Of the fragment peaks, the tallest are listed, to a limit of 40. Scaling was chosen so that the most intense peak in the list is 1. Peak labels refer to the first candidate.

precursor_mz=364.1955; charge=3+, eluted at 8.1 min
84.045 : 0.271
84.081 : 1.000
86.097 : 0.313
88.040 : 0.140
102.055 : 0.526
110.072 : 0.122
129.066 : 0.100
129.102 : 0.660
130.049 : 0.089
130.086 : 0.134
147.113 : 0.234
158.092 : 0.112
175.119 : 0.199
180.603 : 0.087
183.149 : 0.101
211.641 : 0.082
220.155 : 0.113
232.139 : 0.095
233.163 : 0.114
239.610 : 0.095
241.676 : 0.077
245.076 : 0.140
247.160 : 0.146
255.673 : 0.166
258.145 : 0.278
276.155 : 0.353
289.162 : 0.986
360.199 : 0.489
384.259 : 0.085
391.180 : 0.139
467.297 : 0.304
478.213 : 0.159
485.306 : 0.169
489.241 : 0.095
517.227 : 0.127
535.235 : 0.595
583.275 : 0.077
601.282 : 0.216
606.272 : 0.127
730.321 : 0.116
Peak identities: y1 (147.11), y2 (276.16), y3 (391.18), y4 (478.21), y4++ (239.61), y5 (535.24), y6 (606.27), b4 (384.26), b5 (485.31), y1-H2O (129.10), y1-NH3 (130.09), y2-H2O (258.15), y5-H2O (517.23), b5-H2O (467.30), imm(E-H2O) (84.05), imm(K-NH3) (84.08), imm(D) (88.04), imm(E) (102.06)
First choice: KVVGTAGSDEK (prob. 0.99)
Formula: C45H79N13O18; Precursor error: -1.8 ppm; Intensity explained: 57%; Bonds covered: 7 of 10; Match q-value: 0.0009; Source protein: Prostaglandin reductase 1 (PTGR1, Q3SZJ4); Protein's organism: Bos taurus; Measured neutral mass: 1089.565 Da; Peptide ends: one end was not made by the enzyme; Order not shown by the fragments: K1-G4

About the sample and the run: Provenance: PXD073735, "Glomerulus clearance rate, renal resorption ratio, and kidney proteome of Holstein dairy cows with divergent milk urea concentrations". The sample is from Bos taurus. Recorded for this sample: strain: German Holstein; material: kidney cortex and medulla; medium: total mixed ration, 15% crude protein. Enzymatic digestion was performed using trypsin. Measurements were performed with Q Exactive HF as the instrument.